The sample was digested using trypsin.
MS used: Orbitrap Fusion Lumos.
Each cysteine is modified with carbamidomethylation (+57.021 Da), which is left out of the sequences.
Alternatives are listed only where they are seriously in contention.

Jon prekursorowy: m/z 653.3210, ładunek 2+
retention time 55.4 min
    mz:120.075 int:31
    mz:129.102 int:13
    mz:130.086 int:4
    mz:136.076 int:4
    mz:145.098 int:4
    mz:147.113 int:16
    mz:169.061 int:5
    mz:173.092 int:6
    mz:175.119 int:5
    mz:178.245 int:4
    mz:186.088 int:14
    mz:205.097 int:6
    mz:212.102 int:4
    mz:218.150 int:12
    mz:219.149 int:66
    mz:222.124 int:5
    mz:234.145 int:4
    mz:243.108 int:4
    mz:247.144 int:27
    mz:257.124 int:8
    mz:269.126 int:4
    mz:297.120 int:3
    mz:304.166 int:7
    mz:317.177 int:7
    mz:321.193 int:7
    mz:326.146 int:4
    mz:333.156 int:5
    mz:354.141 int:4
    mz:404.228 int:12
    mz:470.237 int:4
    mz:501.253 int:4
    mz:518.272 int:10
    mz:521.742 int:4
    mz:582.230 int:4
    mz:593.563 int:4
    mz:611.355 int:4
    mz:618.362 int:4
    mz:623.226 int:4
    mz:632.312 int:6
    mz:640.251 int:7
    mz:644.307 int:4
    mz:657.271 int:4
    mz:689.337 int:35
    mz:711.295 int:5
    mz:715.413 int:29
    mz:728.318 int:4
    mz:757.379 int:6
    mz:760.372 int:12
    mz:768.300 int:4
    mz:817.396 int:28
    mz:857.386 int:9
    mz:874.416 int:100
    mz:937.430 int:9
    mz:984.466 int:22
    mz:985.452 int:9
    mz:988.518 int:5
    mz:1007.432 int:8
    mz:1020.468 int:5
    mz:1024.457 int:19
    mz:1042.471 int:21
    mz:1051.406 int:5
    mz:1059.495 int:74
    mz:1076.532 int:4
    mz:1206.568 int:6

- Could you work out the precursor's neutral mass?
  1304.627 Da; that is (m/z − 1.00728) times 2.

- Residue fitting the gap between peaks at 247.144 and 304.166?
  Between the peaks lies a gap of 57.022, matching glycine (G), for which the residue mass is 57.021.

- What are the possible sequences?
  VFGQGGAGNNWAK, probability 99%

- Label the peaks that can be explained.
  874.416 is y9; 1059.495 is y11; 219.149 is a2; 689.337 is y6; 817.396 is y8; 247.144 is b2; 1042.471 is y11-NH3; 147.113 is y1; 186.088 is int(GQ); 129.102 is y1-H2O; 404.228 is y3; 218.150 is y2; 760.372 is y7; 518.272 is y4; 985.452 is y10-NH3; 857.386 is y9-NH3; 304.166 is b3; 205.097 is int(FG); 1206.568 is y12; 632.312 is y5; 333.156 is int(FGQ); 521.742 is y11-NH3(2+); 130.086 is y1-NH3; 243.108 is int(GQG)

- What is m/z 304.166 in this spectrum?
  The identity of the m/z 304.166 peak is b3: the first 3 residues (VFG), charge 1+.